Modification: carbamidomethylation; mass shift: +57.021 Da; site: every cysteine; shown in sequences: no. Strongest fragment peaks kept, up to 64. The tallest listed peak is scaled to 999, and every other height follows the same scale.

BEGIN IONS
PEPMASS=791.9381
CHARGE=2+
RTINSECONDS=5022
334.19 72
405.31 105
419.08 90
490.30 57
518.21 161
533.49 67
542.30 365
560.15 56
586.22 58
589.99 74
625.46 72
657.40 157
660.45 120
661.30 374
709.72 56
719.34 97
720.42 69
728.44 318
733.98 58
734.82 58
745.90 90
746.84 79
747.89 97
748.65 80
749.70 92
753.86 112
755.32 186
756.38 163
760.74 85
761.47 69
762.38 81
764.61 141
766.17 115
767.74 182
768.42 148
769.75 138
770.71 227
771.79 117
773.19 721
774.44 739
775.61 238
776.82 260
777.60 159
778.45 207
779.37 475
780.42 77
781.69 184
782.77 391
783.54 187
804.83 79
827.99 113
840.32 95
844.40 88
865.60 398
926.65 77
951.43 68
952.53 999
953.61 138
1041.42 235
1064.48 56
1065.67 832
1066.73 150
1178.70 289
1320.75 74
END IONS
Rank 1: YVAAIISHADTLFR(+6), 99%
Explained intensity: 45% | From protein: Serine/threonine-protein phosphatase T (PPT1, P53043) | Location: 213-226
What each peak is:
952.53 y8
1065.67 y9
865.60 y7
782.77 prec-18^2
661.30 y12^2
542.30 y4
728.44 y6
1178.70 y10
1041.42 b10
518.21 b5
657.40 y5
1066.73 y9 M+1
953.61 y8 M+1
405.31 b4
926.65 b9
1320.75 y12
589.99 y10^2
625.46 y11^2
334.19 b3
533.49 y9^2
490.30 a5

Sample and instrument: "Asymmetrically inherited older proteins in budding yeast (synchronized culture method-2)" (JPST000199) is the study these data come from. Species sampled: Saccharomyces cerevisiae. Experimental condition: run type: fraction series; material: daughter cells; time: one synchronized cell cycle from virgin G1 cells; fraction: 15. The digestion used trypsin. Data were collected on LTQ Orbitrap. The fragment scans are low resolution (about ±0.5 m/z).